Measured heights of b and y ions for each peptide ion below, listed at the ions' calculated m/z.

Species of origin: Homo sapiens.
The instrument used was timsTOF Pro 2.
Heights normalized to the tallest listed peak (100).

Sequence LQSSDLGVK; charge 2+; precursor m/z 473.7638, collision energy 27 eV
BEGIN PEAKS
705.378/100 y7+
833.436/19 y8+
618.346/15 y6+
531.314/5 y5+
416.287/5 y4+
242.150/5 b2+
246.181/4 y2+
329.182/3 b3+
531.241/2 b5+
303.203/2 y3+
701.346/2 b7+
800.415/2 b8+
416.214/1 b4+
END PEAKS

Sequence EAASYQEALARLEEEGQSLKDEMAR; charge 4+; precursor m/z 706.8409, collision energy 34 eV
BEGIN PEAKS
749.361/100 y6+
567.782/82 y10++
949.477/79 y8+
1023.518/74 y18++
272.124/73 b3+
621.266/72 y5+
632.304/70 y11++
1088.039/65 y19++
1152.068/62 y20++
475.242/58 y8++
696.825/47 y12++
817.888/45 y14++
987.999/42 y17++
359.156/32 b4+
761.346/32 y13++
931.457/30 y16++
506.239/29 y4+
1077.536/29 y9+
650.278/27 b6+
377.197/26 y3+
874.410/26 b16++
595.794/25 b11++
539.271/24 y9++
652.336/22 b12++
862.445/21 y7+
1233.600/20 y21++
1312.635/20 y23++
781.378/19 b14++
246.156/18 y2+
311.137/18 y5++
1134.557/18 y10+
375.184/17 y6++
522.219/15 b5+
431.726/14 y7++
981.956/13 b18++
845.900/13 b15++
938.440/13 b17++
850.358/12 b8+
1277.116/12 y22++
963.442/12 b9+
895.939/10 y15++
1634.769/10 y14+
1190.580/7 b11+
201.087/5 b2+
1392.642/5 y12+
1561.749/3 b14+
779.321/3 b7+
1263.600/3 y11+
1303.664/3 b12+
END PEAKS

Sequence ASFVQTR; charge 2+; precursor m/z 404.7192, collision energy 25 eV
BEGIN PEAKS
650.362/100 y5+
404.225/79 y3+
503.294/51 y4+
737.394/46 y6+
276.167/21 y2+
533.272/10 b5+
405.213/10 b4+
306.145/7 b3+
634.320/6 b6+
END PEAKS

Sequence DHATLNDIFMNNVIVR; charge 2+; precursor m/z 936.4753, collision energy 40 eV
BEGIN PEAKS
845.466/100 y7+
253.093/92 b2+
538.262/84 b5+
425.178/76 b4+
1220.646/76 y10+
767.332/75 b7+
652.305/65 b6+
714.426/53 y6+
1619.857/53 y14+
600.383/52 y5+
992.535/43 y8+
880.416/41 b8+
324.130/31 b3+
486.340/12 y4+
END PEAKS

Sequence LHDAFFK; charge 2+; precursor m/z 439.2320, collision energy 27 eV
BEGIN PEAKS
627.314/100 y5+
764.373/49 y6+
294.181/26 y2+
437.214/24 b4+
512.287/22 y4+
584.283/21 b5+
251.150/19 b2+
441.250/9 y3+
731.351/9 b6+
366.177/2 b3+
END PEAKS

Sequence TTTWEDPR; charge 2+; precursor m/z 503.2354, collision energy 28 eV
BEGIN PEAKS
702.321/100 y5+
516.241/68 y4+
803.368/64 y6+
272.172/51 y2+
904.416/26 y7+
387.199/23 y3+
734.299/17 b6+
831.352/11 b7+
END PEAKS

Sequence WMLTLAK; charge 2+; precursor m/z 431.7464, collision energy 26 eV
BEGIN PEAKS
676.406/100 y6+
545.366/78 y5+
432.282/30 y4+
318.127/19 b2+
218.150/14 y2+
431.211/13 b3+
331.234/8 y3+
END PEAKS

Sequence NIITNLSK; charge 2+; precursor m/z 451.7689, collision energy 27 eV
BEGIN PEAKS
675.404/100 y6+
562.320/75 y5+
347.229/24 y3+
461.272/21 y4+
788.488/17 y7+
228.134/16 b2+
442.266/15 b4+
669.393/9 b6+
END PEAKS

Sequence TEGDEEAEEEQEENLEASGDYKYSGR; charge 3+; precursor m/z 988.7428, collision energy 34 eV
BEGIN PEAKS
987.937/100 y17++
1052.459/65 y18++
403.146/46 b4+
861.311/45 b8+
773.394/42 y6+
482.236/38 y4+
859.387/37 y15++
1116.980/35 y19++
945.442/23 y8+
661.231/22 b6+
1103.512/22 y10+
732.268/21 b7+
990.353/11 b9+
1152.499/11 y20++
1119.396/10 b10+
END PEAKS

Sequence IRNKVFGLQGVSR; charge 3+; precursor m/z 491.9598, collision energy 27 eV
BEGIN PEAKS
432.240/100 y8++
758.467/89 b6+
408.248/67 b7++
716.405/67 y7+
606.864/62 b11++
928.573/45 b8+
962.542/45 y9+
815.489/44 b7+
418.241/43 y4+
611.399/42 b5+
863.473/42 y8+
528.819/40 b9++
659.383/36 y6+
546.299/34 y5+
512.330/31 b4+
557.330/19 b10++
END PEAKS

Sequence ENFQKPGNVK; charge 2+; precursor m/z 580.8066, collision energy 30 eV
BEGIN PEAKS
514.298/100 y5+
642.393/46 y6+
770.452/37 y7+
917.520/27 y8+
519.220/25 b4+
244.093/24 b2+
417.246/23 y4+
915.432/22 b8+
744.367/14 b6+
1014.500/14 b9+
360.224/12 y3+
647.315/12 b5+
391.161/6 b3+
801.389/5 b7+
1031.563/2 y9+
END PEAKS

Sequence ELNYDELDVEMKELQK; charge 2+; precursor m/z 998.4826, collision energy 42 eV
BEGIN PEAKS
635.267/100 b5+
275.171/86 y2+
1119.571/63 y9+
1004.544/57 y8+
764.310/55 b6+
1091.489/53 b9+
776.433/22 y6+
END PEAKS

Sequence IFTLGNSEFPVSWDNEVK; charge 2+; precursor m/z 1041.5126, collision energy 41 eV
BEGIN PEAKS
646.356/100 b6+
877.405/82 y7+
1205.620/82 b11+
246.181/75 y2+
862.430/71 b8+
489.267/68 y4+
604.294/67 y5+
1009.499/67 b9+
1220.595/60 y10+
733.388/56 b7+
1349.637/54 y11+
1073.526/52 y9+
532.313/48 b5+
362.207/36 b3+
261.160/34 b2+
790.373/33 y6+
976.473/27 y8+
1478.731/27 b13+
1550.712/24 y13+
1607.734/13 y14+
END PEAKS

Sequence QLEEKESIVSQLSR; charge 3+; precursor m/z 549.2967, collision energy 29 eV
BEGIN PEAKS
590.326/100 y5+
503.294/35 y4+
702.870/34 y12++
689.394/29 y6+
572.298/24 b10++
889.510/22 y8+
422.706/17 b7++
445.259/16 y8++
479.248/16 b8++
736.386/15 b13++
759.412/15 y13++
844.405/14 b7+
628.330/13 b5+
957.489/13 b8+
262.151/12 y2+
573.828/11 y10++
345.201/11 y6++
375.235/11 y3+
1056.557/10 b9+
802.478/9 y7+
242.150/9 b2+
757.373/9 b6+
638.349/8 y11++
1018.553/4 y9+
END PEAKS